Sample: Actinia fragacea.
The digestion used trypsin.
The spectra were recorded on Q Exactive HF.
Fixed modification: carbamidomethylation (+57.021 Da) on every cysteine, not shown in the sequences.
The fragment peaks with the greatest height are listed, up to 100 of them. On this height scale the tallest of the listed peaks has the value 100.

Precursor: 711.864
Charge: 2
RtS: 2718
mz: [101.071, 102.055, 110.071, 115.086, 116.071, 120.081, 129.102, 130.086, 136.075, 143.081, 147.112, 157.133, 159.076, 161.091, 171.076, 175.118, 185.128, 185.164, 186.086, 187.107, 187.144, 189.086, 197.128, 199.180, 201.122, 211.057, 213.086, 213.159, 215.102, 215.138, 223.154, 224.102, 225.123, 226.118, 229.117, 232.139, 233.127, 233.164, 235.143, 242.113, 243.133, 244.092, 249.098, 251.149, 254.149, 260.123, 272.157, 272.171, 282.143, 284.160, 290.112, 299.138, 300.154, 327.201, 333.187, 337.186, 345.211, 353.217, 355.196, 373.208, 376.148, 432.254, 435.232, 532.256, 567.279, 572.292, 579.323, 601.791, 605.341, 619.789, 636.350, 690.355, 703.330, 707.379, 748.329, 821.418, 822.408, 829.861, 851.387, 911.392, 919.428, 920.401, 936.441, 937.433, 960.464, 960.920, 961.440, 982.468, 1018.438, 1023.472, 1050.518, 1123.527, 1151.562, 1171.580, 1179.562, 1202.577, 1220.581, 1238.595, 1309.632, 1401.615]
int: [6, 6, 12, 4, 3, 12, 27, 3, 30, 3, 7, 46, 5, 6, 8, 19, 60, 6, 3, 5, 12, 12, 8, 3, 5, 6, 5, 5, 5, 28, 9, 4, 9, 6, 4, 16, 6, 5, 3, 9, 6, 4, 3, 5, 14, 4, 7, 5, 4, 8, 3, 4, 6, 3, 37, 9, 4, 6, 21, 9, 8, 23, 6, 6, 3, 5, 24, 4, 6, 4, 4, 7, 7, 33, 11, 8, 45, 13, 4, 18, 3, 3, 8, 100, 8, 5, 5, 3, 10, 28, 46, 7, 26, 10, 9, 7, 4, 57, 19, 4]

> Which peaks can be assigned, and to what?
immonium Q (101.07); immonium F (120.08); a2 (157.13); int. AS (159.08); int. ST-CO (161.09); int. ST-H2O (171.08); y1 (175.12); b2 (185.13); int. TL-CO (187.14); int. ST (189.09); int. TL-H2O (197.13); int. VT (201.12); int. TL (215.14); int. LD (229.12); y2 (232.14); int. AST-H2O (242.11); int. DQ (244.09); b3-H2O (254.15); int. AST (260.12); b3 (272.16); y3 (333.19); a4 (345.21); b4-H2O (355.20); b4 (373.21); y4 (432.25); y10-H2O++ (567.28); y5 (579.32); y6-NH3 (690.36); y6 (707.38); y7 (822.41); y8-H2O (919.43); y8-NH3 (920.40); y8 (937.43); y9 (1050.52); y10 (1151.56); y11-H2O (1220.58); y11 (1238.60); y12 (1309.63)

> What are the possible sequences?
IASTLDDQFVTGR (99%)
Probable co-eluting peptide: KYSHGQADTLNEPYDYGSIMHYPR [z=4] - y2 (272.17); y3 (435.23); y4 (572.29); y5 (703.33); y8 (960.46); y9 (1123.53); y11 (1401.62)